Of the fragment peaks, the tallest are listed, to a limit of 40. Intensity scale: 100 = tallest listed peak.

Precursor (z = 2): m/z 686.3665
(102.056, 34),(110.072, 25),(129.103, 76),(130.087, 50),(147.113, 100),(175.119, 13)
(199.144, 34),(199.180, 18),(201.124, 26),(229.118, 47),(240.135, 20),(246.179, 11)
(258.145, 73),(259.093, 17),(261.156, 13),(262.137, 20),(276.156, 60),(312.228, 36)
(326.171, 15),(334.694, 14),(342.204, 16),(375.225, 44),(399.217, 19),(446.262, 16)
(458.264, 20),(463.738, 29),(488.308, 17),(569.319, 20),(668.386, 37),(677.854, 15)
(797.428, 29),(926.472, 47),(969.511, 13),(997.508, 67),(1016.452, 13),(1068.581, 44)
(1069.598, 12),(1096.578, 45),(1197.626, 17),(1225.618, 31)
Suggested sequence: RQLQAAEEAVEK (confident, 99%)
Modifications: none; Calculated mass: 1370.7154 Da; Bonds covered: 6 of 11; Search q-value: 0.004; Protein: FYVE and coiled-coil domain-containing protein 1 (FYCO1, Q9BQS8); Residues: 1037-1048; Peptide ends: one end was not made by the enzyme
Peak annotations: y1 at 147.113; y2 at 276.156; y3 at 375.225; y4 at 446.262; b6 at 668.386; b6²⁺ at 334.694; b7 at 797.428; b7²⁺ at 399.217; b8 at 926.472; b8²⁺ at 463.738; b9 at 997.508; b10 at 1096.578; b11 at 1225.618; y1-H2O at 129.103; y1-NH3 at 130.087; y2-H2O at 258.145; a9 at 969.511; a10 at 1068.581; a11 at 1197.626; precursor-NH3²⁺ at 677.854; VE-CO internal at 201.124; VE internal at 229.118; EE internal at 259.093; imm(E) at 102.056

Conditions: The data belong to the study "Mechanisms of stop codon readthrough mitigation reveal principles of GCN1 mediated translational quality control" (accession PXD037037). Organisms in this study: Caenorhabditis elegans and Homo sapiens. Cleavage enzyme: trypsin. MS instrument: Q Exactive HF | fragmentation: HCD.